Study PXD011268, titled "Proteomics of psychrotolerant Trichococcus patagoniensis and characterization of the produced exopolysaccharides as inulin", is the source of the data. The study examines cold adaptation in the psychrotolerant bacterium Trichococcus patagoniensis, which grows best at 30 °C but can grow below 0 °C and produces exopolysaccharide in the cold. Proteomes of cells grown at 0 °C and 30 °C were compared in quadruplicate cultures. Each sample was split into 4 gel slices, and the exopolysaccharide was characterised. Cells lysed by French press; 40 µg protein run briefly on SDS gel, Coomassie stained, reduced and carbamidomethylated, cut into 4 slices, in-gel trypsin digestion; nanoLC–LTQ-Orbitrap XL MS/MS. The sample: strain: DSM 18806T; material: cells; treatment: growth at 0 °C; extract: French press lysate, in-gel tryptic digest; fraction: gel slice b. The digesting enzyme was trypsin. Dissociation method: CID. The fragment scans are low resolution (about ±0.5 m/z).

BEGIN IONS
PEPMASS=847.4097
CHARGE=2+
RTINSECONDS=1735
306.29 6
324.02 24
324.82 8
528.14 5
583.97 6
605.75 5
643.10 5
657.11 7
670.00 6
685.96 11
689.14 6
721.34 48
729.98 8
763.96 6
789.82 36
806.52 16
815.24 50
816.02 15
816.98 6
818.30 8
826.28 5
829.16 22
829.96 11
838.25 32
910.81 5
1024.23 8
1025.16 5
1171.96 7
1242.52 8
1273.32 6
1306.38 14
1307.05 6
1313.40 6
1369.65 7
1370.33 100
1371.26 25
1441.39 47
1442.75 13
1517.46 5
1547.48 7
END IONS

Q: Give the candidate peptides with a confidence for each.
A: {"DHAPTM(+15.99)NQLFAAYAK": "99%"}

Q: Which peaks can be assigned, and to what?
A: 1370.33 -> y12, 721.34 -> y13++, 1441.39 -> y13, 789.82 -> y14++, 838.25 -> precursor-H2O++, 1371.26 -> y12 iso1, 324.02 -> b3, 685.96 -> y12++, 1024.23 -> b9, 1242.52 -> b11, 1547.48 -> b14, 657.11 -> b12++, 1273.32 -> y11, 1313.40 -> b12, 670.00 -> y6, 1025.16 -> b9 iso1

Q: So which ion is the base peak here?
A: mz=1370.33; ion=y12; description=the last 12 residues (PTMNQLFAAYAK), charge 1+

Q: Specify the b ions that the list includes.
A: b3, b9, b11, b12 and b14.

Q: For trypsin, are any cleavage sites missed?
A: No.